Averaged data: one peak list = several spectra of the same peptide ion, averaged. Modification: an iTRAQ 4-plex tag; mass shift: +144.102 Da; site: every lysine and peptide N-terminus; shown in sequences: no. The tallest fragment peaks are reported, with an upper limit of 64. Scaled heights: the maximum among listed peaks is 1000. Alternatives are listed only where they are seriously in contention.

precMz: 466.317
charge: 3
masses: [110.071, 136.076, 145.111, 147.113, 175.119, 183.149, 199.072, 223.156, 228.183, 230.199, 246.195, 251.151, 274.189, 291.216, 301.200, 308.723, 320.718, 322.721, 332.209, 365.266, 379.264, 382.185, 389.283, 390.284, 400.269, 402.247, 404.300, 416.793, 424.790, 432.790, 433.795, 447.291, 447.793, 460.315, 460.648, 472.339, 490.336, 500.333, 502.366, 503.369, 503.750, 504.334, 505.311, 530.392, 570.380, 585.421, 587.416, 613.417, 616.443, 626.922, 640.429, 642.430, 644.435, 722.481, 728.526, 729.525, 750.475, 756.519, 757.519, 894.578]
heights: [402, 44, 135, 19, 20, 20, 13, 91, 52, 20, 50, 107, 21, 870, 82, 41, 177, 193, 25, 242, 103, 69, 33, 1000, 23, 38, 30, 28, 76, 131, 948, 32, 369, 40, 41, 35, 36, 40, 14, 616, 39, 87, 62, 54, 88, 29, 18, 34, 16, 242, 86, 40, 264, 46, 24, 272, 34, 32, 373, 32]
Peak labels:
y1 291.216
y2 390.284
y3 503.369
y4 640.429
y4 2+ 320.718
y8 2+ 570.380
b2 530.392
b3 587.416
b4 644.435
b4 2+ 322.721
b5 757.519
b5 2+ 379.264
b6 894.578
b6 2+ 447.793
b7 2+ 504.334
y1-NH3 274.189
a1 230.199
a4 616.443
a5 729.525
parent-H2O 3+ 460.315
internal-LH-CO 223.156
internal-LH 251.151
internal-KGGL 500.333
imm H 110.071
cleaved tag 145.111
parent-H2O 3+ iso1 460.648
Possible sequences:
1. LKGGLHLVK | very high, 99%
PTMs: only the fixed ones; Protein match: Profilin (Pfn, Q8I2J4); Residues: 125-133

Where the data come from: The sample comes from Plasmodium falciparum. Frag. method: HCD.